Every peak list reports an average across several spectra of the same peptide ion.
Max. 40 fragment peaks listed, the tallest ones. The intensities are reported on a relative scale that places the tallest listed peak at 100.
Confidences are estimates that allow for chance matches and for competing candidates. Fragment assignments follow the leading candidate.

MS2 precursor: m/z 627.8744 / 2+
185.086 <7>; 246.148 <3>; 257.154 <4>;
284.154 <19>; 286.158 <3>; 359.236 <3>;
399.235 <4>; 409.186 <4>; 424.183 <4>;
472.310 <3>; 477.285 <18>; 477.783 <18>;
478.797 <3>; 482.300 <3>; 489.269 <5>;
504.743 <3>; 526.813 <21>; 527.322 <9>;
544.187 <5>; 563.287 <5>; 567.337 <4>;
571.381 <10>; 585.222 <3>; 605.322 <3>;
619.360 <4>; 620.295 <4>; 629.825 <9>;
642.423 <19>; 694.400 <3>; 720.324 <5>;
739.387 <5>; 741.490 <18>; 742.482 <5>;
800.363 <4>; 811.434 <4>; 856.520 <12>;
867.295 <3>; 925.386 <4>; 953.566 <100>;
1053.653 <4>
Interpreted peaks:
* 246.148 = y2
* 359.236 = y3
* 472.310 = y4
* 571.381 = y5
* 642.423 = y6
* 741.490 = y7
* 856.520 = y8
* 953.566 = y9
* 477.285 = y9++
* 526.813 = y10++
* 399.235 = b4
* 185.086 = b2-H2O
* 284.154 = b3-H2O
* 619.360 = prec-NH3++
* 477.783 = y9++ M+1
* 527.322 = y10++ M+1
* 742.482 = y7 M+1
Interpretation: TTVPDVAVLLAR
Estimated confidence: 0.99
Calculated mass: 1253.7343 Da
Share of listed intensity explained: 74%

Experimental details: The biological source of the sample is Zea mays. Fragmentation method: CID.